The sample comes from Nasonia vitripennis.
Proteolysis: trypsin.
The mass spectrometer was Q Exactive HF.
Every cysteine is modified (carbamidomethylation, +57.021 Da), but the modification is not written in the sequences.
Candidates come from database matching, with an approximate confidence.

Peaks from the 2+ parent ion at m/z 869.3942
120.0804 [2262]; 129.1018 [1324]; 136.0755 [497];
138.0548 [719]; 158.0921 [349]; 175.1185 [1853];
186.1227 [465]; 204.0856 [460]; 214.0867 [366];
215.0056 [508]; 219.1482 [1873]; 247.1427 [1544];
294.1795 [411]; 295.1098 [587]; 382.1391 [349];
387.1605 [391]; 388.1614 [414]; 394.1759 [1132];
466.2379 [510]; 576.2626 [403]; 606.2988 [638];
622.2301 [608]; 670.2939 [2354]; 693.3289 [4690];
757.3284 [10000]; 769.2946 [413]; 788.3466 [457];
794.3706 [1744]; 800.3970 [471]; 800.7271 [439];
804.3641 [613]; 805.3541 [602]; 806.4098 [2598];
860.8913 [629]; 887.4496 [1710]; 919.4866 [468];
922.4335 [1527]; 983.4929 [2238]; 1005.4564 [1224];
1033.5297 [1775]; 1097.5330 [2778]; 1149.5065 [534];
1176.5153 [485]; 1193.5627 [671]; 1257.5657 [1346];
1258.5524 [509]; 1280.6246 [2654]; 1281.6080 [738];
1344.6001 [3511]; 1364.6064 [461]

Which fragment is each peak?
175.1185 (y1 +R) | 466.2379 (y3 +YQ) | 670.2939 (y5 +GM(+15.99)) | 757.3284 (y6 +S) | 983.4929 (y8 +LI) | 1097.5330 (y9 +N) | 1257.5657 (y10 +C) | 1344.6001 (y11 +S) | 247.1427 (b2 +VF) | 394.1759 (b3 +M(+15.99)) | 158.0921 (y1-17) | 606.2988 (y5-64) | 693.3289 (y6-64) | 806.4098 (y7-64) | 1193.5627 (y10-64) | 804.3641 (b7-64) | 219.1482 (a2) | 295.1098 (internal-FM(+15.99)) | 382.1391 (internal-FM(+15.99)S) | 388.1614 (internal-CNL) | 120.0804 (imm F) | 136.0755 (imm Y)

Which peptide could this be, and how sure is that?
VFM(+15.99)SCNLISGM(+15.99)YQR
Posterior probability: 99%
Competing matches: none found

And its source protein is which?
Elongation factor 1-gamma (103316711, A0A7M7H607), residues 324 to 337.

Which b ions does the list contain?
b2 and b3.

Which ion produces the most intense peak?
m/z 757.3284 corresponds to y6, i.e. the last 6 residues (SGMYQR), charge 1+.